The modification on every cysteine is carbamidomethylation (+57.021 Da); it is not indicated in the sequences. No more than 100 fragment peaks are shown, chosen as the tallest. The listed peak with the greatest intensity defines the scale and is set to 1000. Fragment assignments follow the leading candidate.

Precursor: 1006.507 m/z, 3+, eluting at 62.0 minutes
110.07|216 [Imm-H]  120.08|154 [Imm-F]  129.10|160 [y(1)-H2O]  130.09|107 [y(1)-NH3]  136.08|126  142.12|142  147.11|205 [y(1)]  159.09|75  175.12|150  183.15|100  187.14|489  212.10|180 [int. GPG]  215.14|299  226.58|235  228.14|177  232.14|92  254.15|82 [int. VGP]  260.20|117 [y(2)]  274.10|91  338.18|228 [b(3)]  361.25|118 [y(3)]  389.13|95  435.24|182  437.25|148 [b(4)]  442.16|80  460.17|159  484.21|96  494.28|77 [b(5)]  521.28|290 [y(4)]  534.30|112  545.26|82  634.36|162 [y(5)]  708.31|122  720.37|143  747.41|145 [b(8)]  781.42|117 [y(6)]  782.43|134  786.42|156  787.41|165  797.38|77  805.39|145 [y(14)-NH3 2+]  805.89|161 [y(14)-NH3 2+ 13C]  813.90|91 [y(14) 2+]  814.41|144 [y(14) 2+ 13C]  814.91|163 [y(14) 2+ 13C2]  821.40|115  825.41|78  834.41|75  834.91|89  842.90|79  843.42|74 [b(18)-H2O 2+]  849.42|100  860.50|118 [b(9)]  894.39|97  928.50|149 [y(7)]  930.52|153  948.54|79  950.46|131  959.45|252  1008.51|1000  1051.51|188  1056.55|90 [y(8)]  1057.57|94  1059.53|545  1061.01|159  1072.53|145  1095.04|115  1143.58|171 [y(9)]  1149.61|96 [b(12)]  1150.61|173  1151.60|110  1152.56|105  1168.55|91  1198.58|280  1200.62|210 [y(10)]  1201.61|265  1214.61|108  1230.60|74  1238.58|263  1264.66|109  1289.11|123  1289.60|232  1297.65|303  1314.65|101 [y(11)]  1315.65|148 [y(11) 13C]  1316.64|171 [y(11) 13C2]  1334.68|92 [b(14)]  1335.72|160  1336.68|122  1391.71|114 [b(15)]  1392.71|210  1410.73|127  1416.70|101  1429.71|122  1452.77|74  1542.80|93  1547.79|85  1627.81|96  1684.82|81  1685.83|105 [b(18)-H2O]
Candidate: LSHVGPGVLSMANAGPNTNGSQFFICTIK (99%)
Modifications: only the fixed ones
Calculated mass: 3016.4899 Da
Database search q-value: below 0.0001
Order taken from the database: L1-H3, P6-V8, S10-A12, N13-A14, P16-T18

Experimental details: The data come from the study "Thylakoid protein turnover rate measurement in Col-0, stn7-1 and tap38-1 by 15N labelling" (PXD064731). In terms of species, the sample is from Arabidopsis thaliana. Sample conditions: strain: Col-0; genotype: wild type; treatment: 15N metabolic labelling. Cleaved with trypsin. Fragmentation was carried out by HCD, with Orbitrap Exploris 240 as the instrument.